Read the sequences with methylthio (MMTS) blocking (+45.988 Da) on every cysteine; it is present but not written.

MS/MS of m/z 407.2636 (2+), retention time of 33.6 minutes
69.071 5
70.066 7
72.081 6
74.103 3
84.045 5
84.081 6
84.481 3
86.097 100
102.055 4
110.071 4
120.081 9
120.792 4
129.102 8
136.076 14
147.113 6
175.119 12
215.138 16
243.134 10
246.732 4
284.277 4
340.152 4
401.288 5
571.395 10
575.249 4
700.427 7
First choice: IEAVLLR
Certainty: probable
Alternatives: none
Elemental formula: C37H68N10O10; Bonds covered: 3 of 6; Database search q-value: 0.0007; Source protein: NADH dehydrogenase [ubiquinone] 1 beta subcomplex subunit 9 (LOC103517602, A0A1S3DH47); Residues: 16-22; Observed mass: 812.513 Da; Order not shown by the fragments: I1-E2, A3-V4
Ion assignments: 175.119 y1, 401.288 y3, 571.395 y5, 243.134 b2, 215.138 a2, 72.081 immonium V, 84.045 immonium E-H2O, 86.097 immonium L/I, 102.055 immonium E

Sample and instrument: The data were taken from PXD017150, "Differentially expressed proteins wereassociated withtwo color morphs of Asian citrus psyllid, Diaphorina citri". Material from Diaphorina citri was analysed. Proteins were subjected to digestion with trypsin. The experiment used Q Exactive as its mass spectrometer.